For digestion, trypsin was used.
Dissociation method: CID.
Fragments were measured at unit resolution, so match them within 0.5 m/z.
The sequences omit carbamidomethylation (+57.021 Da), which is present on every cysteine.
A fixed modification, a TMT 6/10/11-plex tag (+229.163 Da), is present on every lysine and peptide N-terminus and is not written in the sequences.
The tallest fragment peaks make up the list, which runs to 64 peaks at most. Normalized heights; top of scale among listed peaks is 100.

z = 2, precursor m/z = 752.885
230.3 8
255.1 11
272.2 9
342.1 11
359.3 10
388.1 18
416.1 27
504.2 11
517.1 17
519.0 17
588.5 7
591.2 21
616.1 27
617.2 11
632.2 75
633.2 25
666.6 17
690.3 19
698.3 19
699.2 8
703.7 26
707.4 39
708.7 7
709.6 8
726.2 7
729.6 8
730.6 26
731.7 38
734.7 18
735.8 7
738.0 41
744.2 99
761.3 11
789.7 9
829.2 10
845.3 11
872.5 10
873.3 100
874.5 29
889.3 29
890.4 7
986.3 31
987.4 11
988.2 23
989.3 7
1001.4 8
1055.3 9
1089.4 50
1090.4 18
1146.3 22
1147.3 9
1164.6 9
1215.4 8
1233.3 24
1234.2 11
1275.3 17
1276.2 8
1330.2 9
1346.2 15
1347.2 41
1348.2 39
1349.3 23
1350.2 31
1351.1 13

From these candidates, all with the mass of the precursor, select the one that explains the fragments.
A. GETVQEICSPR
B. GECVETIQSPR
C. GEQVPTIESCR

GETVQEICSPR, candidate A. Looking at matched b and y ions, we get 17 for A, 7 for B and 3 for C.

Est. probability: 99%
Ions assigned: 272.2: y_2; 359.3: y_3; 388.1: a_2; 416.1: b_2; 517.1: b_3; 519.0: y_4; 616.1: b_4; 617.2: b_4 isotope; 632.2: y_5; 633.2: y_5 isotope; 726.2: b_5-H2O; 761.3: y_6; 873.3: b_6; 874.5: b_6 isotope; 889.3: y_7; 890.4: y_7 isotope; 986.3: b_7; 987.4: b_7 isotope; 988.2: y_8; 989.3: y_8 isotope; 1089.4: y_9; 1090.4: y_9 isotope; 1146.3: b_8; 1147.3: b_8 isotope; 1215.4: b_9-H2O; 1233.3: b_9; 1234.2: b_9 isotope